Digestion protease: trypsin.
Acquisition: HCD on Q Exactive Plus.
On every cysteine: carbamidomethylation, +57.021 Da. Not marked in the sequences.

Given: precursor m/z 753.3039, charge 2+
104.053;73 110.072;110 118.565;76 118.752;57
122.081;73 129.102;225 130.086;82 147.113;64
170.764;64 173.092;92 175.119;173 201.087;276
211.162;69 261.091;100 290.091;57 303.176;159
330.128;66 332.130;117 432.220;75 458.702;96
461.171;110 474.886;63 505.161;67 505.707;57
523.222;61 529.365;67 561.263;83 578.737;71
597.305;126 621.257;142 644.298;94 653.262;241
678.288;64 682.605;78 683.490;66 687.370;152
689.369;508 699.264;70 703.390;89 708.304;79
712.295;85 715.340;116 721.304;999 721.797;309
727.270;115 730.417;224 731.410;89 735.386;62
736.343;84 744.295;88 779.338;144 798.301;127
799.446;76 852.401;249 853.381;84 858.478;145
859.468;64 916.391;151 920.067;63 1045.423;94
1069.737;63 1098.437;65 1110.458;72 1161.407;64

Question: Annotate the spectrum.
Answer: 175.119 y1 +R | 303.176 y2 +Q | 432.220 y3 +E | 561.263 y4 +E | 708.304 y5 +M[Oxidation] | 779.338 y6 +A | 916.391 y7 +H | 458.702 y7^2 | 1045.423 y8 +E | 523.222 y8^2 | 653.262 y10^2 +ME | 201.087 b2 +AE | 332.130 b3 +M | 461.171 b4 +E | 727.270 b6 +EH | 798.301 b7 +A | 644.298 y5-CH4SO | 715.340 y6-CH4SO | 852.401 y7-CH4SO | 578.737 y9-H2O^2 | 173.092 a2 | 721.304 precursor-CH4SO^2 | 744.295 precursor-H2O^2 | 104.053 imm(M) | 110.072 imm(H)

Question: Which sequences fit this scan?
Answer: AEMEEHAM[Oxidation]EEQR, probability 0.99